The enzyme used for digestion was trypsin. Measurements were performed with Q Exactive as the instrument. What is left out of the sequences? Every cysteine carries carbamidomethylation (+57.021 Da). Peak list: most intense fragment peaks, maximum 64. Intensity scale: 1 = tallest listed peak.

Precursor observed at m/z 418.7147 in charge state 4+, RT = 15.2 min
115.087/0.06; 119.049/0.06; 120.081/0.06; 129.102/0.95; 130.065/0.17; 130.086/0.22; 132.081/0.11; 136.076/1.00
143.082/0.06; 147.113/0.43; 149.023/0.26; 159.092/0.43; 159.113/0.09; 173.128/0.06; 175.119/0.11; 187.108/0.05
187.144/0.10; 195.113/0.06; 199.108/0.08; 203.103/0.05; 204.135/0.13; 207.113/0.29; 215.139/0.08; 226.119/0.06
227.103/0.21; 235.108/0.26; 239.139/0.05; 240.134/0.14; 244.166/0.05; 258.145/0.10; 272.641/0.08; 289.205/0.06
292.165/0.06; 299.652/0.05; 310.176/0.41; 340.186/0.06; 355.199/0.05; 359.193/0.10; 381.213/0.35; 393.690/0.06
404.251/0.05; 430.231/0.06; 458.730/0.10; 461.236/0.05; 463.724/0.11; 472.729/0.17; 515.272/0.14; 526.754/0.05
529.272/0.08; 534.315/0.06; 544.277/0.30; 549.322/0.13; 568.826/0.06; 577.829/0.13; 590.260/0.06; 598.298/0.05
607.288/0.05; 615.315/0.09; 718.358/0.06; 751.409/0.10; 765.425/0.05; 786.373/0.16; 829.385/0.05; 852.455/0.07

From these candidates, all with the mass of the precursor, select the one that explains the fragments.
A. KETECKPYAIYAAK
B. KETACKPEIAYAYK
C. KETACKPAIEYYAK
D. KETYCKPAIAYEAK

B
The number of matched b and y ions is 3 for A, 13 for B, 9 for C and 4 for D.

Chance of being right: 99%
Fragment annotation:
  136.076 imm(Y)
  129.102 y1-H2O
  147.113 y1
  310.176 y2
  381.213 y3
  544.277 y4
  207.113 int. AY-CO
  235.108 int. AY
  130.086 y1-NH3
  227.103 int. PE
  472.729 b8^2
  240.134 b2-H2O
  463.724 b8-H2O^2
  258.145 b2
  359.193 b3
  615.315 y5
  199.108 int. PE-CO
  272.641 y4^2
  529.272 b9^2
  590.260 b5
  430.231 b4
  340.186 int. PEI
  292.165 y2-H2O
  718.358 b6
  355.199 int. KPE